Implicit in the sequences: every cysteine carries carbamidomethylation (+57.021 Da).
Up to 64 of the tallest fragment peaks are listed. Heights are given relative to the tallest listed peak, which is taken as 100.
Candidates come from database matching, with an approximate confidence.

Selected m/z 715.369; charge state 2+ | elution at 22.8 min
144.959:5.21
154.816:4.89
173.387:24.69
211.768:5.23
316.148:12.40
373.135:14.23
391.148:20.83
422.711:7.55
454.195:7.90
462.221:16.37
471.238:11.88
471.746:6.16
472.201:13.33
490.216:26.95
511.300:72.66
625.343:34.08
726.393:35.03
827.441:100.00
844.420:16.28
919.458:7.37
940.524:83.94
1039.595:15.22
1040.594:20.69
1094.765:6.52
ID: SSSEVITTNPPAAR, probability 90%
Modifications: none
Elemental formula: C59H100N18O23
Monoisotopic mass: 1428.7209 Da
Intensity explained: 74%
Bonds covered: 6 of 13
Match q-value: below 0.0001
Protein: Uncharacterized protein (FEAC_30370, A0A0D8FPM5)
Residues: 161-174
Organism: Ferrimicrobium acidiphilum
Precursor neutral mass: 1428.723 Da
Labelled peaks: y5 511.300, y6 625.343, y7 726.393, y8 827.441, y9 940.524, y10 1039.595, b4 391.148, b5 490.216, b4-H2O 373.135, a5 462.221

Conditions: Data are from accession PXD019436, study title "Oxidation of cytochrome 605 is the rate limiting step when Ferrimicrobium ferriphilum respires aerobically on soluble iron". Sample origin: Ferrimicrobium acidiphilum DSM 19497. Conditions of this sample: run type: fraction series; strain: DSM 19497; material: cells; fraction: basic reverse phase fraction 04. Cleaved with trypsin. Fragmentation was carried out by HCD, with Orbitrap Fusion as the instrument.